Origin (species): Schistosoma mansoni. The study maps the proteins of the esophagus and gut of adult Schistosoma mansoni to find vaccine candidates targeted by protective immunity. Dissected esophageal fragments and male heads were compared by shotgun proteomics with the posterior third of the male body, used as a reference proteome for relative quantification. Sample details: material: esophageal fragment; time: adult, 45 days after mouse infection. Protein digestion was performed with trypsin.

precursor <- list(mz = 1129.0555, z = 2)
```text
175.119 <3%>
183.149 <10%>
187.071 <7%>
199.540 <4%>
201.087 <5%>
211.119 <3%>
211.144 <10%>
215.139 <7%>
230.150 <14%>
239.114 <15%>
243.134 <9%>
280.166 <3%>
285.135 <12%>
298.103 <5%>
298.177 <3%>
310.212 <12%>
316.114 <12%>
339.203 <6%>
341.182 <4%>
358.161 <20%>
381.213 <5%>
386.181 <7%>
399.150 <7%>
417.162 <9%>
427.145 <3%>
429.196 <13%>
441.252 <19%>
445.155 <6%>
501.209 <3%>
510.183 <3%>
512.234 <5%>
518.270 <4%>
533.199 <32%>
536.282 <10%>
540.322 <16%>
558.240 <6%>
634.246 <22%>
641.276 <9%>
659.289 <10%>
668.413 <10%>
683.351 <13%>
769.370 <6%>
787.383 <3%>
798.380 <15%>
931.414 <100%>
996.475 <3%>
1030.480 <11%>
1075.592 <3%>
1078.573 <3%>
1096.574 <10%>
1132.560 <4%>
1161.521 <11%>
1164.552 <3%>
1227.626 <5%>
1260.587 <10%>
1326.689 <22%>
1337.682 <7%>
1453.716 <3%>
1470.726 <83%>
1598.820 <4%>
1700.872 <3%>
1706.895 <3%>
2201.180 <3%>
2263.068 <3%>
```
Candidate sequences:
* LEDAETKPIVMVPSITHFDD, probability 0.99
Calculated mass: 2256.0984 Da; Precursor mass error: -0.9 ppm; Cleavages seen: 12 of 19; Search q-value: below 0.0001; From protein: Pyruvate kinase (A0A3Q0KH21); Position in protein: 542-561; Residues whose order the peaks leave open: L1-E2, P8-I9, P13-I15, H17-D20
Labelled peaks: y8 931.414, y13 1470.726, y4 533.199, b12 1326.689, y5 634.246, b3 358.161, int. PIVM 441.252, int. PIVMV 540.322, int. TH 239.114, int. TK 230.150, b4 429.196, int. PSITHF 683.351, int. EDA 316.114, int. PIV 310.212, int. HF 285.135, y10 1161.521, y9 1030.480, b6 659.289, y11 1260.587, int. PSITH 536.282, int. PI-28 183.149, int. PI 211.144, b6-18 641.276, int. DAET 417.162, b2 243.134, a2 215.139, int. THF 386.181, int. DA 187.071, b7-18 769.370, int. EDAE 445.155, b5 558.240, int. EDA-18 298.103, int. AE 201.087, b11 1227.626, y14 1598.820, b16-18 1706.895, int. PSI 298.177, int. THFD 501.209, b10-18 1078.573, int. TH-28 211.119, b7 787.383, int. PSI-18 280.166